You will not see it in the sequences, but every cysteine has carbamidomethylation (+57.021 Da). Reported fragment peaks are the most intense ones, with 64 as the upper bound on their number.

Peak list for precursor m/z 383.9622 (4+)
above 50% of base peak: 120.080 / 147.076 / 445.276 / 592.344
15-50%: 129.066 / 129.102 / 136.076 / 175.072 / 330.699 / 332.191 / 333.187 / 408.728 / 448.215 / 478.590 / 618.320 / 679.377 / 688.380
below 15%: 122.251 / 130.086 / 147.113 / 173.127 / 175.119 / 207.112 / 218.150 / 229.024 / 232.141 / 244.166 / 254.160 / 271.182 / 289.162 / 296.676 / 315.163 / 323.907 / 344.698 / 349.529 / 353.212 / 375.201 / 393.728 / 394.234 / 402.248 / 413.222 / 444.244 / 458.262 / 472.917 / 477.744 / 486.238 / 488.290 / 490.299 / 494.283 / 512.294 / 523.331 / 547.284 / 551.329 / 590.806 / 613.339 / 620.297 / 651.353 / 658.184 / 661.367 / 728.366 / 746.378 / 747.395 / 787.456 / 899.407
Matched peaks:
- y1, 175.119
- y2, 232.141
- y3, 333.187
- y4, 448.215
- y5, 547.284
- y6, 618.320
- y7, 746.378
- y11^2, 590.806
- y13^3, 478.590
- b7, 787.456
- b7^2, 394.234
- b8^2, 458.262
- b12^2, 651.353
- y7-18, 728.366
Call: VPRPSLHQAVDTGR
Chance of being right: 0.99
Alternatives: none
Modifications: none
Elemental formula: C65H109N23O20
Theoretical neutral mass: 1531.8219 Da
Precursor error: -1.5 ppm
Cleavages seen: 9 of 13
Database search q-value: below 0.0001
Protein match: Protein EFR3 homolog B (EFR3B, Q9Y2G0)
Position in protein: 405-418
Stretches of unproven order: P2-R3, P4-H7

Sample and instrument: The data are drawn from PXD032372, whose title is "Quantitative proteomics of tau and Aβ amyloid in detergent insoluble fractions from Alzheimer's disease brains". The sample originates from Homo sapiens. Sample details: material: frontal cortex; clinical group: Alzheimer's disease. Enzyme used for proteolysis: trypsin. Spectra were acquired by HCD fragmentation; the instrument was Orbitrap Eclipse.